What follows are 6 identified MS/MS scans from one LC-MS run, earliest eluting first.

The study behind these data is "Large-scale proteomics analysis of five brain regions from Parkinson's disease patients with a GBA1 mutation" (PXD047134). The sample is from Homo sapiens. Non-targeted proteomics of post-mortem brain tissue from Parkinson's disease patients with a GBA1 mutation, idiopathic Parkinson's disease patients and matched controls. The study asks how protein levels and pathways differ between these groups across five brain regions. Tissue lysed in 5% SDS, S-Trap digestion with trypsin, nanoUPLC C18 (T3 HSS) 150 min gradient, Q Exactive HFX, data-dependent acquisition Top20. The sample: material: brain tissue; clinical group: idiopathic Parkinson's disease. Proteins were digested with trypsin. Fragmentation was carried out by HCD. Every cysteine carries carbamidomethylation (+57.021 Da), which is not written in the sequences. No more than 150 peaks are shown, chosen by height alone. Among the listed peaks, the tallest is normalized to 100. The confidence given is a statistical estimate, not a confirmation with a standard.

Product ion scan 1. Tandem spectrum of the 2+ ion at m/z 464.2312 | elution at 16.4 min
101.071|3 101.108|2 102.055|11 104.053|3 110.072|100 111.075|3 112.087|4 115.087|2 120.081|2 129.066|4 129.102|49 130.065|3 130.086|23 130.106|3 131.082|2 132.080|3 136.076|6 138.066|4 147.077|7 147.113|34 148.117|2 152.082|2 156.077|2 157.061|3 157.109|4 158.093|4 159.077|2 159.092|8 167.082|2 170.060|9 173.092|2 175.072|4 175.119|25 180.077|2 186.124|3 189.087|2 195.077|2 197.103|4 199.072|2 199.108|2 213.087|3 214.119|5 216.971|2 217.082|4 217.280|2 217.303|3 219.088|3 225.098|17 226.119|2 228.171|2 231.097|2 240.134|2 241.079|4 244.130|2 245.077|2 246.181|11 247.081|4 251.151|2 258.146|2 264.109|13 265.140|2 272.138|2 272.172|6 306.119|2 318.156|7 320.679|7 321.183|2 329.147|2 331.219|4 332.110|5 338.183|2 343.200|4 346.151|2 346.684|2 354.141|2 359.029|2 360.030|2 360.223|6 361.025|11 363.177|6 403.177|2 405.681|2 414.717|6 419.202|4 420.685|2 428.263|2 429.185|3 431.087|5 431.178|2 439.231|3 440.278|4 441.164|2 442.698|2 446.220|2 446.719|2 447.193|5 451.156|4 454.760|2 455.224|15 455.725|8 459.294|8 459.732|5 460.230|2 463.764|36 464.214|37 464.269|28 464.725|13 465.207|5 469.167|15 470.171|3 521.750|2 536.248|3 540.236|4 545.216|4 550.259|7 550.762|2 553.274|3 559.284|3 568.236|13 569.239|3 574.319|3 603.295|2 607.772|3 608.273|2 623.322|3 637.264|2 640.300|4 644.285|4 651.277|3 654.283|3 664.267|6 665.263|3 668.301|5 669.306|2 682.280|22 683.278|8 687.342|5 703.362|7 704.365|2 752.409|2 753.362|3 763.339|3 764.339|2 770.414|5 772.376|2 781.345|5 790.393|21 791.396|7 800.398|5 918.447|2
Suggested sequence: HSEDVNVK
Confidence: 99%
Explained intensity: 49% | Taxon: Homo sapiens | Precursor neutral mass: 926.448 Da
Peak assignments:
immonium K 101.108
immonium E 102.055
immonium H 110.072
immonium H M+1 111.075
y1-H2O 129.102
y1-NH3 130.086
y1-H2O M+1 130.106
y1 147.113
y1 M+1 148.117
int(VN-CO) 186.124
int(SE-CO) 189.087
a2 197.103
int(SE-H2O) 199.072
int(VN) 214.119
int(SE) 217.082
b2 225.098
y2-H2O 228.171
int(ED) 245.077
y2 246.181
int(DVN) 329.147
int(SED) 332.110
y3-NH3 343.200
b3 354.141
y3 360.223
int(SEDV) 431.178
b4-H2O 451.156
precursor-H2O^2+ 455.224
precursor-H2O^2+ M+1 455.725
y4 459.294
b4 469.167
b4 M+1 470.171
b5 568.236
b5 M+1 569.239
y5 574.319
a6 654.283
b6-H2O 664.267
b6 682.280
b6 M+1 683.278
y6 703.362
y6 M+1 704.365
b7-H2O 763.339
b7-H2O M+1 764.339
y7-H2O 772.376
b7 781.345
y7 790.393
y7 M+1 791.396

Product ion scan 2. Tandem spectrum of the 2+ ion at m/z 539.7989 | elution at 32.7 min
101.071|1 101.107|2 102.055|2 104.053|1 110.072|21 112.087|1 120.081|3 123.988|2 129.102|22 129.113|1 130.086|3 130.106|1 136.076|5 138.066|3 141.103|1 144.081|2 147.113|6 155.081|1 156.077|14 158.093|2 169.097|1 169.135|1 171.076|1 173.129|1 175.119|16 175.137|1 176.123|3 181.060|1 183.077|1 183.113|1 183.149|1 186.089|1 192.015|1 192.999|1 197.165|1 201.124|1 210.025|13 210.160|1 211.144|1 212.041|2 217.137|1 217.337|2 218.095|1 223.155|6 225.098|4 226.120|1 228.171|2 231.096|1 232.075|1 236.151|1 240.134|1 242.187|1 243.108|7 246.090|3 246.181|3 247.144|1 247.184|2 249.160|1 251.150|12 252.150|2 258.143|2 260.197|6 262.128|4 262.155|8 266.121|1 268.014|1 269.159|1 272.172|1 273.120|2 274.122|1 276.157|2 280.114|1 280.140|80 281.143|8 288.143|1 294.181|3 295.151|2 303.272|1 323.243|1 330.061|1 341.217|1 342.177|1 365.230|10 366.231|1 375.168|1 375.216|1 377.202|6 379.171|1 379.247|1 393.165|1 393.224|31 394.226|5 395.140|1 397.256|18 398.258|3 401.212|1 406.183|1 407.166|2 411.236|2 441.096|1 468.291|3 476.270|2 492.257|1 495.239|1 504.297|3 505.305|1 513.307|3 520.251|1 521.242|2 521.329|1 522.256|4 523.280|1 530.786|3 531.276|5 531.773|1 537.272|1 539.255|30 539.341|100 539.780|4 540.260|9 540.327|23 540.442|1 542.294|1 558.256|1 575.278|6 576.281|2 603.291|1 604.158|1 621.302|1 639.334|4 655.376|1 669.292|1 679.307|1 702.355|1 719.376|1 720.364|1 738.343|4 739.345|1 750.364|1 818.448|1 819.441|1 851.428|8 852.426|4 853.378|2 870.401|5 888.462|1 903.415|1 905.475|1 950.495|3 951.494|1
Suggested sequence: KVIYPTDSR
Confidence: 90%
Explained intensity: 10% | Taxon: Homo sapiens | Precursor neutral mass: 1077.583 Da
Peak assignments:
a1 101.107
immonium R-NH3 112.087
immonium R 129.113
immonium Y 136.076
y1-NH3 158.093
y1 175.119
y1 M+1 176.123
b2-H2O 210.160
b2-NH3 211.144
b2 228.171
y5^2+ 288.143
b3-H2O 323.243
y5-NH3 558.256
y5 575.278
y5 M+1 576.281
y6 738.343
y6 M+1 739.345
y7 851.428
y7 M+1 852.426
y8 950.495
y8 M+1 951.494

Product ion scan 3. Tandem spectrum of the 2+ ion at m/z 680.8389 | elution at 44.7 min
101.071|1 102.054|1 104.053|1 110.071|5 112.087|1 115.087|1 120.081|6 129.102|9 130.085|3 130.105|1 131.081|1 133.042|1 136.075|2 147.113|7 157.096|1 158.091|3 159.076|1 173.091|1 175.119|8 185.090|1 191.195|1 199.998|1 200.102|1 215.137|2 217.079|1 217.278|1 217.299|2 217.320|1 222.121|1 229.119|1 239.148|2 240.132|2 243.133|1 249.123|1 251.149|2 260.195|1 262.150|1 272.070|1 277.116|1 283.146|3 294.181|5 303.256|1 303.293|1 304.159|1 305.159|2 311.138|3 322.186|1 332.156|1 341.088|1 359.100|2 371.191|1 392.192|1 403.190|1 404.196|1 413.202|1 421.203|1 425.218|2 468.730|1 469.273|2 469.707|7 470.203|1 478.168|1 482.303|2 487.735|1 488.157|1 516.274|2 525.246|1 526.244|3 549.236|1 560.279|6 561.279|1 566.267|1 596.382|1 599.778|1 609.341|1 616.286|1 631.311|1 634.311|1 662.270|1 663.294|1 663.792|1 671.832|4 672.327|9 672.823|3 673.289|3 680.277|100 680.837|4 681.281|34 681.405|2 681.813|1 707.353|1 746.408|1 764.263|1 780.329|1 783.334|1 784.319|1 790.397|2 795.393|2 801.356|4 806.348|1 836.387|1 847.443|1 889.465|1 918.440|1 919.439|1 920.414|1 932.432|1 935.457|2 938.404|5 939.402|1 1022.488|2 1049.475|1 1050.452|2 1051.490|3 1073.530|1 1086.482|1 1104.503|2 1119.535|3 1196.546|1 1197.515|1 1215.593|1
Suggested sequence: QKDGHGEAIMFK
Confidence: 99%
Explained intensity: 24% | Taxon: Homo sapiens | Precursor neutral mass: 1359.663 Da
Peak assignments:
a1 101.071
immonium E 102.054
immonium M 104.053
immonium H 110.071
immonium F 120.081
y1-H2O 129.102
y1-NH3 130.085
y1-H2O M+1 130.105
y1 147.113
b2-H2O 239.148
b2-NH3 240.132
y2 294.181
int(GEAI) 371.191
b8-H2O^2+ 403.190
y3 425.218
b9^2+ 468.730
b10-H2O^2+ 525.246
b5-NH3 549.236
b5 566.267
y5 609.341
precursor-H2O^2+ 671.832
precursor-NH3^2+ 672.327
precursor-NH3^2+ M+1 672.823
precursor^2+ 680.837
y7 795.393
b8-NH3 806.348
b9-H2O 918.440
b9-NH3 919.439
b10-H2O 1049.475
b10-NH3 1050.452
y10-H2O 1086.482
y10 1104.503
b11-H2O 1196.546
b11-NH3 1197.515
y11-NH3 1215.593

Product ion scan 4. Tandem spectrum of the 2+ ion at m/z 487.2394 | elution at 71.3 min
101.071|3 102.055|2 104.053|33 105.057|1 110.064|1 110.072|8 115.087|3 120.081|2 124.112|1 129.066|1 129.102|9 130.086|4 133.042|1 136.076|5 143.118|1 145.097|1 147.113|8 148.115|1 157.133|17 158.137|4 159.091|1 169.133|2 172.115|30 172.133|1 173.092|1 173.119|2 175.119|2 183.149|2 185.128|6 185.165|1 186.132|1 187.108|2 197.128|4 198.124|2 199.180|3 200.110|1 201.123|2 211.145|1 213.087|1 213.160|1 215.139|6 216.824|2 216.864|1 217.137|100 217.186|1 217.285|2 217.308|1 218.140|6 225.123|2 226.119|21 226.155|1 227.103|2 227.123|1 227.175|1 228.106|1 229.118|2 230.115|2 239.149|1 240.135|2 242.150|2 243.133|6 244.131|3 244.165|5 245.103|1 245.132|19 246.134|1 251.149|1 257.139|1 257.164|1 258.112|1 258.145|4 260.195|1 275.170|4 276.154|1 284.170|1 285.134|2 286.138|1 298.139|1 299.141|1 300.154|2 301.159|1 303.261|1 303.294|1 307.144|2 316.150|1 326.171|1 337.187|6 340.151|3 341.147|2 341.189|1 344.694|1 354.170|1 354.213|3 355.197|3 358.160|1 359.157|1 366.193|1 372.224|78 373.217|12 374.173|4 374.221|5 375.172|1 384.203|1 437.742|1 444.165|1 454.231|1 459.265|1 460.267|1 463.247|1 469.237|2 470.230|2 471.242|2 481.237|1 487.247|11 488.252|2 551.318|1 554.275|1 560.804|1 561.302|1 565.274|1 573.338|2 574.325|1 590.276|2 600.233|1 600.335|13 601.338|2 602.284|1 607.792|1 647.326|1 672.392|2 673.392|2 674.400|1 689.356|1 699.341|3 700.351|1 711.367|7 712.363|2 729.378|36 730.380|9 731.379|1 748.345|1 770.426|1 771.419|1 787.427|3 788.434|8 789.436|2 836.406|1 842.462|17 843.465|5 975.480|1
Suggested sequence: HFVPWCK
Confidence: 90%
Explained intensity: 7% | Taxon: Homo sapiens | Precursor neutral mass: 972.464 Da
Peak assignments:
immonium H 110.072
immonium F 120.081
y1-H2O 129.102
y1-NH3 130.086
immonium C(cam) 133.042
y1 147.113
y1 M+1 148.115
immonium W 159.091
a2 257.139
b2 285.134
b2 M+1 286.138
y2 307.144
b3-H2O 366.193
b3 384.203
b4-H2O 463.247
y4 590.276
y6 836.406
Further peaks fit a co-eluting peptide: MLEIDPQK (2+), giving b2 245.132, y2 275.170, y3 372.224, b3 374.173, y5 600.335, b5 602.284, b6 699.341, y6 729.378, y7 842.462

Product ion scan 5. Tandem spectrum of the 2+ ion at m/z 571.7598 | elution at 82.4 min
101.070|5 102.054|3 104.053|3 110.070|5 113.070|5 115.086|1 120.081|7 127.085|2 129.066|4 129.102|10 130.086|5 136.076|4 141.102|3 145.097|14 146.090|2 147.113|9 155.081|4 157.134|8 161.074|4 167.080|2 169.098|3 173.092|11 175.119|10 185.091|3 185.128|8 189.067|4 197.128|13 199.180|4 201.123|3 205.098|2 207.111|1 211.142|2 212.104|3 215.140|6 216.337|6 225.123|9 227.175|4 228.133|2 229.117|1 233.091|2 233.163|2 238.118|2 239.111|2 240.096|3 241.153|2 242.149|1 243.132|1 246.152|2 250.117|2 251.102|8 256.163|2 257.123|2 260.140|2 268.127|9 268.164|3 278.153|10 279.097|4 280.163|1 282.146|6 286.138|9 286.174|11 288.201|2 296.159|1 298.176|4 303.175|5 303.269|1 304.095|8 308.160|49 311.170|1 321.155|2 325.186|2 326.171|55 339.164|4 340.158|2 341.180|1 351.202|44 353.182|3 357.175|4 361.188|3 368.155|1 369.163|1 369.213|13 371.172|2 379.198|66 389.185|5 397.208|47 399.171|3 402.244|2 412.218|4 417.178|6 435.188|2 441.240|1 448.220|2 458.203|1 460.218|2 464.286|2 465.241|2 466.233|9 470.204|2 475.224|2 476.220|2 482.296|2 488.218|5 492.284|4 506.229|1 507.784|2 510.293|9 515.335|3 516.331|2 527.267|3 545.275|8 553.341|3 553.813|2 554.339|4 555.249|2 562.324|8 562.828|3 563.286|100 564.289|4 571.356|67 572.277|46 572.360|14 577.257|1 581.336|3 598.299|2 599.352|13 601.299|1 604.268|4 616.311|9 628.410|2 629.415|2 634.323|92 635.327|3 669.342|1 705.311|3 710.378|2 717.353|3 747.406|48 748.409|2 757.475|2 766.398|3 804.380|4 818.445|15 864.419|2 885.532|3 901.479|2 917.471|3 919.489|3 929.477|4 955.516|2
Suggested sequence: DYFLEGDQR
Confidence: 90%
Explained intensity: 5% | Taxon: Homo sapiens | Precursor neutral mass: 1141.505 Da
Peak assignments:
immonium Q 101.070
immonium E 102.054
immonium F 120.081
immonium Y 136.076
y1 175.119
y4^2+ 238.118
a2 251.102
b2 279.097
y2 303.175
y4-NH3 458.203
y4 475.224
y5 604.268
y6 717.353
y7 864.419

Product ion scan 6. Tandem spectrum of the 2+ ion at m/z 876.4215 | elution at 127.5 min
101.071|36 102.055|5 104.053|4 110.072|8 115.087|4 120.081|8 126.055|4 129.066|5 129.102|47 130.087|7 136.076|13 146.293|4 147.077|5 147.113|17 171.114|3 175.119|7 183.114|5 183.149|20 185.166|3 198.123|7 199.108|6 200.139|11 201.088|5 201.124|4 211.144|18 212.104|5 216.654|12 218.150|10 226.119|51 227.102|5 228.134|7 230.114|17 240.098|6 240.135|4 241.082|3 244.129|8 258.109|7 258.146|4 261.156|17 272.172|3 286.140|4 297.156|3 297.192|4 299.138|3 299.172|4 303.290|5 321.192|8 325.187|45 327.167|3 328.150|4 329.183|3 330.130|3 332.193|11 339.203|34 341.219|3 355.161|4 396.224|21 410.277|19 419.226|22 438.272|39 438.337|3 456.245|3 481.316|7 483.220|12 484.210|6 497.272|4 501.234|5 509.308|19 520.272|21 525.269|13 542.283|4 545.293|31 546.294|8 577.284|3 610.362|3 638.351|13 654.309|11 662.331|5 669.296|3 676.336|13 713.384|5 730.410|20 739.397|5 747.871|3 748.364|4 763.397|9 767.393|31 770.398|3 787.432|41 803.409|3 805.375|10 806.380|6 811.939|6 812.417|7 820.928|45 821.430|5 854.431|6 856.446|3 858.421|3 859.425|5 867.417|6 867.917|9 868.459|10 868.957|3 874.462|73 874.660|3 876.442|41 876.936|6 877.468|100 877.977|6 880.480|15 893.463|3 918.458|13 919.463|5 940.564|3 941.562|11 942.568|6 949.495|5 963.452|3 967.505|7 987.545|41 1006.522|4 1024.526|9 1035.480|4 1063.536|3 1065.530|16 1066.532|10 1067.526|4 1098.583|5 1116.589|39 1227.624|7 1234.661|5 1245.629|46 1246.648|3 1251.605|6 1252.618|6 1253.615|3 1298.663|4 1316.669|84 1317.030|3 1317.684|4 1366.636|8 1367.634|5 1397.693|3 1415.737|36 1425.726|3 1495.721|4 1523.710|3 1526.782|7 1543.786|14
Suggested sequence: EQKDWFIEMPTEAK
Confidence: 99%
Explained intensity: 20% | Taxon: Homo sapiens | Precursor neutral mass: 1750.828 Da
Peak assignments:
immonium Q 101.071
a1 102.055
immonium M 104.053
immonium F 120.081
y1-H2O 129.102
y1-NH3 130.087
y1 147.113
y2-H2O 200.139
y2-NH3 201.124
y2 218.150
a2 230.114
b2-H2O 240.098
b2-NH3 241.082
b2 258.109
y3-H2O 329.183
b4-H2O 483.220
b4 501.234
y5 545.293
y5 M+1 546.294
b5-H2O 669.296
y6 676.336
y12^2+ 747.871
y7 805.375
y7 M+1 806.380
precursor-H2O^2+ 867.417
precursor-H2O^2+ M+1 867.917
y8 918.458
y8 M+1 919.463
y9 1065.530
y9 M+1 1066.532
y10 1251.605
y10 M+1 1252.618
y10 M+2 1253.615
y11 1366.636
y11 M+1 1367.634